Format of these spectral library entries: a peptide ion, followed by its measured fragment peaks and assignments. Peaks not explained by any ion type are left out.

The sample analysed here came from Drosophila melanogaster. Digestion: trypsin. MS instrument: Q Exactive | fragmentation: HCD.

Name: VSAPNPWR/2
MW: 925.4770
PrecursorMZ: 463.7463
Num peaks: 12
158.092 144 y1-NH3
159.113 213 a2
169.097 682 b2-H2O
175.119 645 y1
187.107 232 b2
240.134 226 b3-H2O
335.177 272 y5++
441.223 177 y3-NH3
458.250 644 y3
669.346 999 y5
740.383 284 y6
827.414 595 y7
P(correct): 99%

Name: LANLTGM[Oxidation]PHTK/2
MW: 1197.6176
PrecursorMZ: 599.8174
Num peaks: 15
104.053 364 Imm-M
110.071 609 Imm-H
129.102 690 y1-H2O
130.086 249 y1-NH3
147.113 379 y1
157.133 802 a2
185.128 865 b2
299.171 999 b3
464.262 252 y4-H2O
482.273 828 y4
622.330 279 y6-CH4SO
686.327 554 y6
723.377 692 y7-CH4SO
787.372 903 y7
950.507 241 y9-CH4SO
P(correct): 99%

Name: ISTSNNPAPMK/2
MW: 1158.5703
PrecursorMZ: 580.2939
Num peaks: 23
129.102 319 y1-H2O
130.086 213 y1-NH3
147.113 321 y1
161.092 62 internal ST-CO
171.076 76 internal ST-H2O
173.129 512 a2
183.114 137 b2-H2O
189.087 69 internal ST
201.106 108 internal PM-CO
201.124 326 b2
229.100 71 internal PM
278.153 65 y2
284.161 60 b3-H2O
316.123 65 internal SNN
375.207 999 y3
397.187 63 internal NNPA
543.296 534 y5
657.339 70 y6
771.382 190 y7
858.420 228 y8
959.465 346 y9
1028.482 74 y10-H2O
1046.495 423 y10
P(correct): 99%

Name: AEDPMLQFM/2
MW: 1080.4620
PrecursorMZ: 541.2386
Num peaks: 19
101.071 130 Imm-Q
102.055 78 Imm-E
104.053 218 Imm-M
120.081 999 Imm-F
150.058 326 y1
173.092 140 a2
201.086 100 b2
201.104 100 internal PM-CO
229.100 166 internal PM
242.149 92 internal LQ
297.127 166 y2
316.113 76 b3
342.183 93 internal PML
344.128 57 internal DPM
407.173 44 y3-H2O
413.167 54 b4
470.241 59 internal PMLQ
544.208 80 b5
657.291 62 b6
P(correct): 99%

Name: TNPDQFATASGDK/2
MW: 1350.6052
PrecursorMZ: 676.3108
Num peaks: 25
101.071 513 Imm-Q
120.081 291 Imm-F
129.102 467 y1-H2O
130.087 171 y1-NH3
147.113 357 y1
185.092 334 internal PD-CO
188.103 254 a2
198.089 139 b2-H2O
199.071 232 b2-NH3
213.087 640 internal PD
216.098 948 b2
262.139 133 y2
319.161 218 y3
341.145 779 internal PDQ
406.194 510 y4
477.231 425 y5
560.255 241 y11-NH3++
568.763 656 y11++
578.278 587 y6
649.315 999 y7
796.385 787 y8
907.419 340 y9-NH3
924.443 415 y9
1039.471 554 y10
1136.522 944 y11
P(correct): 99%